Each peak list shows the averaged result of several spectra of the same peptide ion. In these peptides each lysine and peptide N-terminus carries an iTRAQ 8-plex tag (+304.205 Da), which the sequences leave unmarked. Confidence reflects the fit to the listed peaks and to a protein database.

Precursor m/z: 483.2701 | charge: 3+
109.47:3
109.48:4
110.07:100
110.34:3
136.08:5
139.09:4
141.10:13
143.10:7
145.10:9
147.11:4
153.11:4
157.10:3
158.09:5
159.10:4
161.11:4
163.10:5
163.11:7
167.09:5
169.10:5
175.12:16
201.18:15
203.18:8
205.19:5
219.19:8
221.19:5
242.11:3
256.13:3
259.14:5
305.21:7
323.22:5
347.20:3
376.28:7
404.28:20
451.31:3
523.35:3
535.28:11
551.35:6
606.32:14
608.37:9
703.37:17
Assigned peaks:
  175.12 y1
  347.20 y3
  535.28 y5
  606.32 y6
  703.37 y7
  404.28 b1
  551.35 b2
  608.37 b3
  158.09 y1-NH3
  259.14 y2-NH3
  376.28 a1
  523.35 a2
  141.10 internal PA-CO
  169.10 internal PA
  256.13 internal PAS
  110.07 imm(H)
  305.21 intact tag
Putative peptide: VFGHPASTATR, confident, 99%
Modifications: only the fixed ones; Elemental formula: C57[13C]7H102N19[15N]O18; Theoretical neutral mass: 1446.7886 Da; Matched intensity: 67%; Backbone bonds with an ion: 8 of 10

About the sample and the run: Origin (species): Arabidopsis thaliana. Fragmentation was done with HCD.